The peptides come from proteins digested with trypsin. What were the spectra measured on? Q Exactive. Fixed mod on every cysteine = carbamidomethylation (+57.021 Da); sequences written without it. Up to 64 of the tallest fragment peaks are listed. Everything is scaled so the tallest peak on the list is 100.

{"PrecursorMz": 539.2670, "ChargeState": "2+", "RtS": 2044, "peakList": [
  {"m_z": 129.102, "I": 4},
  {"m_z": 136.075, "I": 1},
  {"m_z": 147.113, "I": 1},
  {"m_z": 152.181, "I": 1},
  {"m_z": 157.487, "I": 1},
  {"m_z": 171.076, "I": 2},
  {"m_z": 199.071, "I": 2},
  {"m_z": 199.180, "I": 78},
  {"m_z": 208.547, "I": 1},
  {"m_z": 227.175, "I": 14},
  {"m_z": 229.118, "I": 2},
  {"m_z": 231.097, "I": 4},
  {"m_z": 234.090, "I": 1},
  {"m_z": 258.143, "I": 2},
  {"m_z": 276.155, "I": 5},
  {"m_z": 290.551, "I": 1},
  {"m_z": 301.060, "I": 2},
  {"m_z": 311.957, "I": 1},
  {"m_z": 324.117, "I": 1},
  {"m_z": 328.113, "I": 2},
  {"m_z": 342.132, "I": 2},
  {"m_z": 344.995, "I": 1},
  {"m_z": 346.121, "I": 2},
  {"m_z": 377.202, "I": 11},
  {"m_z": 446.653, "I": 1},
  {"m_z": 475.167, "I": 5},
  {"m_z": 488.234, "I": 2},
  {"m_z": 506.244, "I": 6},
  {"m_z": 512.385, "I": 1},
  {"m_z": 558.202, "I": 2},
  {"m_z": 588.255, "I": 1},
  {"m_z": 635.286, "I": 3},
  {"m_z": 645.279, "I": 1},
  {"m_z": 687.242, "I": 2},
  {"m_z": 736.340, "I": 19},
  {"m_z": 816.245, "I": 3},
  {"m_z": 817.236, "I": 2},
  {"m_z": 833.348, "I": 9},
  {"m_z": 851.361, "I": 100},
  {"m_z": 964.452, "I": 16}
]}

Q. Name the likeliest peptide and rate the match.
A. LIDTEETEK
Est. probability: 99%

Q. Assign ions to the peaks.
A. {"851.361": "y7", "199.180": "a2", "736.340": "y6", "964.452": "y8", "227.175": "b2", "377.202": "y3", "833.348": "y7-H2O", "506.244": "y4", "475.167": "internal DTEE", "276.155": "y2", "129.102": "y1-H2O", "231.097": "internal TE", "635.286": "y5", "258.143": "y2-H2O", "488.234": "y4-H2O", "229.118": "internal ID", "147.113": "y1"}

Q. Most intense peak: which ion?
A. Peak m/z 851.361 -> y7: the last 7 residues (DTEETEK), charge 1+.

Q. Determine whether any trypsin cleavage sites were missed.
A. No missed sites.

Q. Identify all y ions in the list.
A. y1, y2, y3, y4, y5, y6, y7 and y8.